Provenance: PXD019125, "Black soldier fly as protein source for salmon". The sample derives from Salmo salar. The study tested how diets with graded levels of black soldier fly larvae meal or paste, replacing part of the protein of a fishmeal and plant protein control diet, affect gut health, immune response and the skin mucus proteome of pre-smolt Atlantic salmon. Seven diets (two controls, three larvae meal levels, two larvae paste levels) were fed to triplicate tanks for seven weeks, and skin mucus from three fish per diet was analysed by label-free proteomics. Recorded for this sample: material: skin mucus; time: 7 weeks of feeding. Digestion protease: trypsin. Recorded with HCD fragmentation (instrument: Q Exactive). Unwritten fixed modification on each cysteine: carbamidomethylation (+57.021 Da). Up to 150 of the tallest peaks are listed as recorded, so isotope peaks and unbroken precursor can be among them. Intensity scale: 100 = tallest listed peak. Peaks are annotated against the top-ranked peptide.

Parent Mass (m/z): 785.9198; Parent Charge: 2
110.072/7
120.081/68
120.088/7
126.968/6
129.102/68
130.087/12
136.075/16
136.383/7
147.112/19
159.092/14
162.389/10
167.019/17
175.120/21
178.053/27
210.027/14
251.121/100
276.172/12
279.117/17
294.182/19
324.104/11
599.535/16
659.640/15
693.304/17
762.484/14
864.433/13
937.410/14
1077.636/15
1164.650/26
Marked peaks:
147.112 → y1 +K
294.182 → y2 +F
762.484 → y6
1077.636 → y9 +SVE
1164.650 → y10 +S
279.117 → b2 +MF
129.102 → y1-H2O
130.087 → y1-NH3
276.172 → y2-H2O
251.121 → a2
120.081 → imm F
Proposed sequence: MFQSSVEKNLLFK
Certainty: 99%
PTMs: none
Monoisotopic mass: 1569.8225 Da
Mass error: +1.6 ppm
Bonds covered: 6 of 12
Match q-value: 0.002